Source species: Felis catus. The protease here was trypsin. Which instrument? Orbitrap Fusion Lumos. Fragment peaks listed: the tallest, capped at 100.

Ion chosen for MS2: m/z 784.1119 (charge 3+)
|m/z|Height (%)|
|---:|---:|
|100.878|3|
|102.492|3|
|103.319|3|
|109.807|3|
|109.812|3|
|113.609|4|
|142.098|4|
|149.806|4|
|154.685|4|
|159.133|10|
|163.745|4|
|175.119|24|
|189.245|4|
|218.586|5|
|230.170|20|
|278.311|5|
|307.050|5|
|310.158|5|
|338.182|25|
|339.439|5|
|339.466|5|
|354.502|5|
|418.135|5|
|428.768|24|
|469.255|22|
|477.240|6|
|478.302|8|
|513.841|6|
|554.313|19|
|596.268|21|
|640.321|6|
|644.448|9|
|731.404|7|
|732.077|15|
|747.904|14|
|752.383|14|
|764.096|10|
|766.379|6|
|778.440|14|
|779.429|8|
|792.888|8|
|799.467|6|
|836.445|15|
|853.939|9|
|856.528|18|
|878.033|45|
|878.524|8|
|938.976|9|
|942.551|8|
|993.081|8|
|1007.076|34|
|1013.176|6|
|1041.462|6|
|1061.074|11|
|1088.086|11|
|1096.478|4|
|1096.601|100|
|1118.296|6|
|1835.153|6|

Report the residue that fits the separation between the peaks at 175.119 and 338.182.
A residue mass of 163.063, that of tyrosine (Y), matches the observed gap of 163.063.

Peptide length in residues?
14 residues long.

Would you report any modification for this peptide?
Yes. Modification(s): a TMT 6/10/11-plex tag on the N-terminus, a TMT 6/10/11-plex tag on K2 and a TMT 6/10/11-plex tag on K8.

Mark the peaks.
- 175.119: y1
- 338.182: y2
- 596.268: y4
- 747.904: y10²⁺
- 853.939: y12²⁺
- 644.448: b2
- 856.528: b4
- 428.768: b4²⁺
- 478.302: b5²⁺
- 878.033: b10²⁺
- 942.551: b11²⁺
- 1007.076: b12²⁺
- 640.321: y8-NH3²⁺
- 778.440: parent-NH3³⁺
- 230.170: tag ion

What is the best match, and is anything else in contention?
[+229.1629]-GK[+229.1629]PDVVVK[+229.1629]EDEEYR
Match confidence: 0.99

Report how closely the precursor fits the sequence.
The calculated value is m/z 784.1122, and the resulting error is -0.4 ppm.